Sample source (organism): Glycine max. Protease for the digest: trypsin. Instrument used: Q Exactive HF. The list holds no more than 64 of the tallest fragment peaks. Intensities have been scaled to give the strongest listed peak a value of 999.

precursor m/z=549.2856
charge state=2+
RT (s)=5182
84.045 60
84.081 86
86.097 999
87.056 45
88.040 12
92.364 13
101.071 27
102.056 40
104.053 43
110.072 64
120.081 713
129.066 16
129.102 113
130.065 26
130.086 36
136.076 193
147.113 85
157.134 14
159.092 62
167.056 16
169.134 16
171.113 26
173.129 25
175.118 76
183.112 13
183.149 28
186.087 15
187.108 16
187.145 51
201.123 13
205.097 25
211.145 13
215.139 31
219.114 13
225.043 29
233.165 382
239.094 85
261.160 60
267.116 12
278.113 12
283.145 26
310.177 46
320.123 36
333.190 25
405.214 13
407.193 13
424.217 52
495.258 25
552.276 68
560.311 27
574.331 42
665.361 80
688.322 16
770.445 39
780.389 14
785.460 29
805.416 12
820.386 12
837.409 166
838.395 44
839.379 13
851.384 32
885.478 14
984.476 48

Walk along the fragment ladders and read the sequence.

The precursor at m/z 549.2856 with charge 2+ has a neutral mass of 1096.557 Da.

Reading the y ions from the C-terminus, with water plus a proton (19.018) as the start:
y1 147.113: +128.095 = K
y2 310.177: +163.064 = Y
y3 424.217: +114.040 = N
y4 495.258: +71.041 = A
y5 552.276: +57.018 = G
y6 665.361: +113.085 = L/I
y7 780.389: +115.028 = D
y8 837.409: +57.020 = G
y9 984.476: +147.067 = F
From the final y ion to the whole peptide (MH+): 113.09 = L/I

For the matched peptide, LFGDLGANYK, the calculated mass is 1096.555 Da. Telling L from I takes more than these masses.

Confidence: almost certain
Fragment annotation: 84.081 -> Imm-K-NH3; 86.097 -> Imm-L/I; 87.056 -> Imm-N; 88.040 -> Imm-D; 101.071 -> GA-CO internal; 120.081 -> Imm-F; 129.066 -> GA internal; 129.102 -> y(1)-H2O; 130.086 -> y(1)-NH3; 136.076 -> Imm-Y; 147.113 -> y(1); 171.113 -> LG internal; 186.087 -> AN internal; 205.097 -> FG internal; 233.165 -> a(2); 261.160 -> b(2); 278.113 -> NY internal; 310.177 -> y(2); 320.123 -> FGD internal; 333.190 -> y(6)^2; 407.193 -> y(3)-NH3; 424.217 -> y(3); 495.258 -> y(4); 552.276 -> y(5); 665.361 -> y(6); 780.389 -> y(7); 820.386 -> y(8)-NH3; 837.409 -> y(8); 984.476 -> y(9)